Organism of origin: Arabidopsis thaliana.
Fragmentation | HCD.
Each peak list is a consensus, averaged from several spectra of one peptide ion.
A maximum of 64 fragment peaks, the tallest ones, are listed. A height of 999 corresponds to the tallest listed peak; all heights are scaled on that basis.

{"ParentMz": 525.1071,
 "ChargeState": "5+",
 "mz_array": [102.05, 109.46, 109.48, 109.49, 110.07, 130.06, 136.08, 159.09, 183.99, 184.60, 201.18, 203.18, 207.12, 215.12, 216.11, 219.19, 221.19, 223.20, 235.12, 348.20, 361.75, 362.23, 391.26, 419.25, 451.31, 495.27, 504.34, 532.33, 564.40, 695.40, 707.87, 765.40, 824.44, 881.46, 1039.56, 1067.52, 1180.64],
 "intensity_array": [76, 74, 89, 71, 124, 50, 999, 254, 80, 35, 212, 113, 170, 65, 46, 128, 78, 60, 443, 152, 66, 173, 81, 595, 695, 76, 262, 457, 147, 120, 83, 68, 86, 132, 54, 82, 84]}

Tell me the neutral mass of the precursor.
It is 2620.499 Da, since (m/z − 1.00728) × 5 gives that value.

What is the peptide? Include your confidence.
1. [iTRAQ8plex]-GGLYEGWLPHLFVGNLLK[iTRAQ8plex] (99%)

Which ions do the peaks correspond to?
136.08 = Y immonium | 451.31 = y1 | 419.25 = b2 | 532.33 = b3 | 235.12 = internal PH | 504.34 = a3 | 159.09 = W immonium | 362.23 = b1 | 207.12 = internal PH-28 | 348.20 = internal LPH | 564.40 = y2 | 881.46 = b6 | 110.07 = H immonium | 695.40 = b4 | 824.44 = b5 | 707.87 = b10^2 | 1067.52 = b7 | 391.26 = a2 | 102.05 = E immonium | 495.27 = internal PHLF

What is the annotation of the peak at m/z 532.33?
m/z 532.33 is assigned as b3, that is, the first 3 residues (GGL), charge 1+.

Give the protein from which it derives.
Glycerate dehydrogenase HPR, peroxisomal (HPR, Q9C9W5), residues 147 to 164.